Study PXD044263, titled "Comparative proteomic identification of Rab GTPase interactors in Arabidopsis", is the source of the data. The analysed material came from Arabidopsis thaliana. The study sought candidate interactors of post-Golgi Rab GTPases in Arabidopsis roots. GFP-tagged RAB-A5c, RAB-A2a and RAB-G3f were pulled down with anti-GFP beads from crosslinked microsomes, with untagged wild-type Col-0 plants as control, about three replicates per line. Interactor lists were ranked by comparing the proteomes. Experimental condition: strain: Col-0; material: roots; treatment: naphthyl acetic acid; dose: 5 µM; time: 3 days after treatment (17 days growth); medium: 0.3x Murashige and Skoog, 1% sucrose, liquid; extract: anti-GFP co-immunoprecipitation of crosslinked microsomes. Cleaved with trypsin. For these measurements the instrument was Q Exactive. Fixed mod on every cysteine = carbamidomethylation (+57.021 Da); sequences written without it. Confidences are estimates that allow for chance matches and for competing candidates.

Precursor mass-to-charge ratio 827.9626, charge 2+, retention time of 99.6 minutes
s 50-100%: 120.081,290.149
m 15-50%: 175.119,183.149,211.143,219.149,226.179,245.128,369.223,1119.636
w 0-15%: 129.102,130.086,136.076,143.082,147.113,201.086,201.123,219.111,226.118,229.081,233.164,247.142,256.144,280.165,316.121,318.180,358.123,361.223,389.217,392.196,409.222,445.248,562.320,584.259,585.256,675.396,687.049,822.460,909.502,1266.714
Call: AAFVFPLSFLSNLTK
ID confidence: confident, 99%
Alternative assignments: n/a
Formula: C81H123N17O20
Theoretical neutral mass: 1653.9130 Da
Precursor mass error: -1.4 ppm
Intensity explained: 75%
Bond coverage: 9 of 14
Precursor neutral mass: 1653.911 Da
Identified fragments:
147.113,y1
562.320,y5
675.396,y6
822.460,y7
909.502,y8
1119.636,y10
1266.714,y11
143.082,b2
290.149,b3
389.217,b4
129.102,y1-H2O
130.086,y1-NH3
361.223,a4
183.149,int(PL-CO)
201.123,int(LS)
211.143,int(PL)
219.111,int(AF)
219.149,int(FV-CO)
245.128,int(FP)
247.142,int(FV)
318.180,int(AFV)
120.081,imm. F